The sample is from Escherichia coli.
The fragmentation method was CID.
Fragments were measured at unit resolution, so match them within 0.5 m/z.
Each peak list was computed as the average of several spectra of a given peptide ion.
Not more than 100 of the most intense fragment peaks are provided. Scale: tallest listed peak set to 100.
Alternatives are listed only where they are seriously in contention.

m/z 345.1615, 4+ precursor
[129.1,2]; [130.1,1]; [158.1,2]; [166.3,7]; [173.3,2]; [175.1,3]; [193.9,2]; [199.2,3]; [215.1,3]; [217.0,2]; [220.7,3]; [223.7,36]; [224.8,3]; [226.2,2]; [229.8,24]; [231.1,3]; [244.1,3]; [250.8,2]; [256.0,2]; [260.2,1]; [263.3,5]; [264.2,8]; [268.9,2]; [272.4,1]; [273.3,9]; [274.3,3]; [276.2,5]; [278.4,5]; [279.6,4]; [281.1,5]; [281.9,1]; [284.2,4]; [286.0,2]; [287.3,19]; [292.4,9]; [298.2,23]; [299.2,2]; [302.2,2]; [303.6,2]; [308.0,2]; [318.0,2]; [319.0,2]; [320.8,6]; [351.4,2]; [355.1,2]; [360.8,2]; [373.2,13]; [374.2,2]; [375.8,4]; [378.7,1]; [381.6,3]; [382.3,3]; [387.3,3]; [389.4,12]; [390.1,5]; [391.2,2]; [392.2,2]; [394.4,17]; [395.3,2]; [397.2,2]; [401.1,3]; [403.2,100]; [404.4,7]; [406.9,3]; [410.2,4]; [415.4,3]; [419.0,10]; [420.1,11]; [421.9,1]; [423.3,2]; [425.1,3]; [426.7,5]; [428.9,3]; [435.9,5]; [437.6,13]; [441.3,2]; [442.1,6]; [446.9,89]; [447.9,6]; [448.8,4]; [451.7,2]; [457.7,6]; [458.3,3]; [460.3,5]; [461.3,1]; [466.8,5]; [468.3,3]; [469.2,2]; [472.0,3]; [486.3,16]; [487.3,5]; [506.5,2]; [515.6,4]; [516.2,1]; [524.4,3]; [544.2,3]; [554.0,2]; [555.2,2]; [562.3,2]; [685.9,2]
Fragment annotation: 175.1 -> y1, 223.7 -> y3^2+, 403.2 -> y6^2+, 446.9 -> y7^2+, 298.2 -> y7^3+, 244.1 -> b2, 373.2 -> b3, 486.3 -> b4, 287.3 -> b5^2+, 394.4 -> y6-18^2+, 437.6 -> y7-18^2+, 374.2 -> b3 13C, 487.3 -> b4 13C
Top candidate: DKEISEDDDRR (99%)
Modifications: none | Formula: C53H88N18O25 | Intensity explained: 51% | Bond coverage: 6 of 10 | Order not fixed by the main ion series: D1-K2, E6-D8, D9-R10